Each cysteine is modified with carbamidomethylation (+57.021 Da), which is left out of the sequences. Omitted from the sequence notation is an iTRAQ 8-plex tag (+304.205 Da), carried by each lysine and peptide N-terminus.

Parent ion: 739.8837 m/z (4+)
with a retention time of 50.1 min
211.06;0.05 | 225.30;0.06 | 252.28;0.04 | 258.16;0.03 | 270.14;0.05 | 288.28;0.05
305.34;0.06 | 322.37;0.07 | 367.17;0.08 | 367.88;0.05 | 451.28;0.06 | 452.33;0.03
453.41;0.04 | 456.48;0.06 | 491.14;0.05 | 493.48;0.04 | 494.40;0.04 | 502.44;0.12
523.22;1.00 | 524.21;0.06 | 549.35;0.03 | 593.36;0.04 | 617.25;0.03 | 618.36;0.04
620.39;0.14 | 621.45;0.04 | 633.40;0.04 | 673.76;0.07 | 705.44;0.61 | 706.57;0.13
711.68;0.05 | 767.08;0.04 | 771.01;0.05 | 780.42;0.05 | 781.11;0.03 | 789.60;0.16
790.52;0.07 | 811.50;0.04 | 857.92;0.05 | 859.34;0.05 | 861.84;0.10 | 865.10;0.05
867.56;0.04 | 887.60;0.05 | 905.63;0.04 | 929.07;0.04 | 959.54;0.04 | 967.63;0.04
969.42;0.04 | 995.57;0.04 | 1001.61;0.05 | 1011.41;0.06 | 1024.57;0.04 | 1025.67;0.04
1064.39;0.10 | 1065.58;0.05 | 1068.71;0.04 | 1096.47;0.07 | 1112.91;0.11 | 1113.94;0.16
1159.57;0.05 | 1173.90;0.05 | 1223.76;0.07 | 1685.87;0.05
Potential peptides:
#1 W[+31.9898]PLPPGDSKDSLSM[+15.9949]GDDTLLR [very likely]
Theoretical neutral mass: 2955.5109 Da
Matched intensity: 50%
Order not shown by the fragments: P5-D10, S11-S13, G15-D17, T18-L19, L20-R21
Matched peaks: 288.28 is y2, 502.44 is y4, 523.22 is b1, 524.21 is b1 M+1, 620.39 is b2, 621.45 is b2 M+1, 705.44 is a3, 789.60 is y7, 790.52 is y7 M+1, 867.56 is b10(2+), 1011.41 is b13(2+), 1064.39 is y17(2+), 1112.91 is y18(2+), 1223.76 is y11

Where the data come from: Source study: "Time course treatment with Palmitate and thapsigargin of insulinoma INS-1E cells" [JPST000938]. Organism: Rattus rattus. Sample conditions: material: INS-1E insulinoma cells; strain: INS-1E. Proteins were subjected to digestion with trypsin. Measured on LTQ Orbitrap Velos (CID). Fragment tolerance: 0.5 m/z.